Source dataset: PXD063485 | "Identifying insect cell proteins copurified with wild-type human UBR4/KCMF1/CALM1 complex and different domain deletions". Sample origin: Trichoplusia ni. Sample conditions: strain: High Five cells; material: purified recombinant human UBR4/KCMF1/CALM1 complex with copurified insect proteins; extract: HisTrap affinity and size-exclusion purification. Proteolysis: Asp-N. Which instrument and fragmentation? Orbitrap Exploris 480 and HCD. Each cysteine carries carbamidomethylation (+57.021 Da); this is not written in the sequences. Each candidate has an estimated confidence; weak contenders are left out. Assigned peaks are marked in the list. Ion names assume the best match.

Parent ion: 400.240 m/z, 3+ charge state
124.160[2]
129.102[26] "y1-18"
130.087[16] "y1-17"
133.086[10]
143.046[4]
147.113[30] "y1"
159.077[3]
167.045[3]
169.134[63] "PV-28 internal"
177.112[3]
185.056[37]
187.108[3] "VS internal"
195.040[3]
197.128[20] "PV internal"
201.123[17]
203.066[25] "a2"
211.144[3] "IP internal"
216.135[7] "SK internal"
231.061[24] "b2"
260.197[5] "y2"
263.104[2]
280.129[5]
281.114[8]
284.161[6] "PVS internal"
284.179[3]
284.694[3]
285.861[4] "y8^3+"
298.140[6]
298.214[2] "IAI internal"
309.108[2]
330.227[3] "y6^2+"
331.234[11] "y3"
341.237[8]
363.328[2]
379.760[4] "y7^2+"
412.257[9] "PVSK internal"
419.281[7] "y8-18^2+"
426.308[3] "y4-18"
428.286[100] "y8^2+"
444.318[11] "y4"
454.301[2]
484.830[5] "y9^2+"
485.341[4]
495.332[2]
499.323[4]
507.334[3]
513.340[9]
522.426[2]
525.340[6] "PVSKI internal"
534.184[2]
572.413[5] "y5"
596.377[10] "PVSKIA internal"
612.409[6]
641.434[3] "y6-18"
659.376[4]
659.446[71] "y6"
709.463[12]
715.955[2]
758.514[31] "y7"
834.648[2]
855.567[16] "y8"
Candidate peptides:
  DDIPVSKIAIK (prob. 0.99)
PTMs: none; Molecular formula: C54H95N13O17; Share of listed intensity explained: 75%; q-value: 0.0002; Protein match: Chromodomain-helicase-DNA-binding protein 7 (LOC113501251, A0A7E5WBN9); Organism: Trichoplusia ni; Observed mass: 1197.698 Da